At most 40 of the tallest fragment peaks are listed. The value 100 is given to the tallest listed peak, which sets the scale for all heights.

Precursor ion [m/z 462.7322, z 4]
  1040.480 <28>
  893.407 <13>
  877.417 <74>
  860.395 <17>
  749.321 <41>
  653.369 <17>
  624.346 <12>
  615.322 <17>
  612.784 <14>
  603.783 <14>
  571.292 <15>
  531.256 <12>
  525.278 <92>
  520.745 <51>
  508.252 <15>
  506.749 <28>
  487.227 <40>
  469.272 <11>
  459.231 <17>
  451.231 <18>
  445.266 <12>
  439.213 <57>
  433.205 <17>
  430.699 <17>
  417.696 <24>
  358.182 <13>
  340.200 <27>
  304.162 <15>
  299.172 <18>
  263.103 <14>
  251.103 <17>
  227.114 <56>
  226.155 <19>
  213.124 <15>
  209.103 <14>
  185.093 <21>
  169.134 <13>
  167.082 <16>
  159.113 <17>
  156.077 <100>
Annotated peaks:
y1: 156.077
internal-PS-H2O: 167.082
internal-PS: 185.093
y2-H2O: 209.103
y2: 227.114
internal-FD: 263.103
internal-GQL: 299.172
y6-NH3++: 304.162
y3: 340.200
internal-RSN: 358.182
b7-NH3++: 430.699
b7++: 439.213
y4-NH3: 451.231
internal-RSNE: 487.227
y5-NH3: 508.252
b8++: 520.745
y5: 525.278
b10-H2O++: 603.783
b10++: 612.784
b5: 615.322
y6: 624.346
b7: 877.417
b8: 1040.480
Interpretation: KRSNEFDYPSVGQLAH
Match probability: 99%
Mods: none
Explained intensity: 71%
Bond coverage: 8 of 15
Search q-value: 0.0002
From protein: Integrin beta-2 (Itgb2, P11835)
Measured neutral mass: 1846.900 Da

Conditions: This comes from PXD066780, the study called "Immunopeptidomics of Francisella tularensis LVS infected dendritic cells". Take into account that no protease digestion was applied to these peptides. Instrument | Q Exactive.